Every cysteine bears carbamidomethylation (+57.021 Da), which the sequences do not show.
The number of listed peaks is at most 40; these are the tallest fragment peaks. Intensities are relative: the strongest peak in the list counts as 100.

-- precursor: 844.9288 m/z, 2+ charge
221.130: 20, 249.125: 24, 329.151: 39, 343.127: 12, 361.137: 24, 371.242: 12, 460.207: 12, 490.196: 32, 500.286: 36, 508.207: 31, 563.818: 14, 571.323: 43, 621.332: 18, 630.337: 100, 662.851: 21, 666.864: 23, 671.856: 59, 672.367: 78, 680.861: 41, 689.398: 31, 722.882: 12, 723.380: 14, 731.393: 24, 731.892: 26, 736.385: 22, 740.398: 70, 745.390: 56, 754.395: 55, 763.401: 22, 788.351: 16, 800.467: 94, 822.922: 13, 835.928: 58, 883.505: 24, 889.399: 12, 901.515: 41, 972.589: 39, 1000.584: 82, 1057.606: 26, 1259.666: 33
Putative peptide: RITEATKTVGSDTFY
Match confidence: confident, 99%
Mods: none
Calculated mass: 1687.8417 Da
Precursor error: +0.8 ppm
Explained intensity: 74%
From protein: Kininogen-1 (KNG1, P01042)
Protein's organism: Homo sapiens
Residues the ladder does not order: R1-T3, S11-D12
Annotated peaks: {"221.130": "internal TF-28", "249.125": "internal TF", "329.151": "y2", "361.137": "internal GSDT", "371.242": "b3", "500.286": "b4", "563.818": "b11-18^2", "571.323": "b5", "621.332": "b12-18^2", "630.337": "b12^2", "671.856": "b13-18^2", "672.367": "b6", "680.861": "b13^2", "745.390": "b14-18^2", "754.395": "b14^2", "788.351": "y7", "800.467": "b7", "835.928": "precursor-18^2", "883.505": "b8-18", "889.399": "y8", "901.515": "b8", "972.589": "a9", "1000.584": "b9", "1057.606": "b10", "1259.666": "b12"}

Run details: The sample is from Homo sapiens. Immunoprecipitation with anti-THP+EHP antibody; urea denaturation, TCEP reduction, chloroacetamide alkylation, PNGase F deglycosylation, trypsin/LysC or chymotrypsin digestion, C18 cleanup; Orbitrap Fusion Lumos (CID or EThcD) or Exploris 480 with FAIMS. Recorded for this sample: method: Orbitrap Fusion Lumos, chymotrypsin digest, EThcD. Digested with chymotrypsin. For these spectra the fragmentation method was HCD.